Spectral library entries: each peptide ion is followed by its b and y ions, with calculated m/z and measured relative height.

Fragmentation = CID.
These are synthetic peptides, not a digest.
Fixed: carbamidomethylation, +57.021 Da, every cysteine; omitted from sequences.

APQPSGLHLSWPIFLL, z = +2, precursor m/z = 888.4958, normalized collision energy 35
822.948:100 "b(15)^2"
766.406:65 "b(14)^2"
1174.600:61 "b(11)"
602.391:36 "y(5)"
1384.737:20 "b(13)"
788.405:17 "b(8)"
788.471:17 "y(6)"
988.521:14 "b(10)"
988.587:14 "y(8)"
692.872:13 "b(13)^2"
1479.836:12 "y(13)"
901.489:10 "b(9)"
1125.646:5 "y(9)"
636.330:4 "b(12)^2"
852.977:4 "y(15)^2"
651.346:4 "b(7)"
804.451:3 "y(14)^2"
392.254:3 "y(3)"
1531.806:3 "b(14)"
875.503:3 "y(7)"
740.422:3 "y(13)^2"
1271.653:2 "b(12)"
297.156:2 "b(3)"
587.804:1 "b(11)^2"
1295.751:1 "y(11)"
648.379:1 "y(11)^2"
563.326:1 "y(9)^2"
1382.783:1 "y(12)"
481.241:1 "b(5)"
538.262:1 "b(6)"
394.208:1 "b(4)"
1238.730:1 "y(10)"
505.338:1 "y(4)"
691.895:1 "y(12)^2"
451.248:1 "b(9)^2"
1607.894:1 "y(14)"
494.764:1 "b(10)^2"
1644.890:1 "b(15)"

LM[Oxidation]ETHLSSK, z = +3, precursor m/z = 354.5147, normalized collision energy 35
474.726:100 "y(8)^2"
401.209:27 "y(7)^2"
336.687:23 "y(6)^2"
434.261:22 "y(4)"
321.177:17 "y(3)"
314.642:16 "b(5)^2"
261.127:8 "b(2)"
458.216:6 "b(8)^2"
390.169:5 "b(3)"
628.276:4 "b(5)"
371.184:4 "b(6)^2"
286.164:4 "y(5)^2"
147.113:3 "y(1)"
672.367:3 "y(6)"
414.700:3 "b(7)^2"
571.320:2 "y(5)"
234.145:2 "y(2)"
491.217:2 "b(4)"
217.634:2 "y(4)^2"
801.410:1 "y(7)"
741.360:1 "b(6)"
828.392:1 "b(7)"
161.092:1 "y(3)^2"
915.424:1 "b(8)"

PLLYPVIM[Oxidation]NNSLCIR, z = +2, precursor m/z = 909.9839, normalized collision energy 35
1332.676:100 "y(11)"
748.373:19 "y(12)^2"
666.842:18 "y(11)^2"
487.292:16 "b(4)"
1495.740:13 "y(12)"
1023.471:13 "y(8)"
324.228:12 "b(3)"
1136.555:11 "y(9)"
876.436:7 "y(7)"
796.497:7 "b(7)"
804.915:7 "y(13)^2"
448.234:6 "y(3)"
683.413:5 "b(6)"
1371.734:4 "b(12)"
1235.624:4 "y(10)"
762.393:4 "y(6)"
1644.849:3 "b(14)"
648.350:3 "y(5)"
1608.824:2 "y(13)"
943.532:2 "b(8)"
1171.618:2 "b(10)"
584.344:2 "b(5)"
1057.575:2 "b(9)"
561.318:2 "y(4)"
861.458:2 "y(14)^2"
1258.650:1 "b(11)"
288.203:1 "y(2)"
1531.765:1 "b(13)"
618.315:1 "y(10)^2"
568.781:1 "y(9)^2"
512.239:1 "y(8)^2"
1721.908:1 "y(14)"

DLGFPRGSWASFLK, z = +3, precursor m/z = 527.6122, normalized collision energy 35
574.814:100 "y(10)^2"
229.118:49 "b(2)"
648.348:32 "y(11)^2"
433.208:28 "b(4)"
286.140:15 "b(3)"
565.334:7 "y(5)"
508.751:6 "b(9)^2"
494.297:5 "y(4)"
751.414:2 "y(6)"
407.265:2 "y(3)"
376.211:2 "y(6)^2"
733.401:2 "y(13)^2"
544.270:1 "b(10)^2"
686.362:1 "b(6)"
717.862:1 "b(13)^2"
448.237:1 "y(8)^2"
830.416:1 "b(8)"
587.786:1 "b(11)^2"
661.320:1 "b(12)^2"
343.685:1 "b(6)^2"
743.383:1 "b(7)"
283.171:1 "y(5)^2"
260.197:1 "y(2)"
838.446:1 "y(7)"
895.467:1 "y(8)"
372.195:1 "b(7)^2"
247.652:1 "y(4)^2"
1087.532:1 "b(10)"
1016.495:1 "b(9)"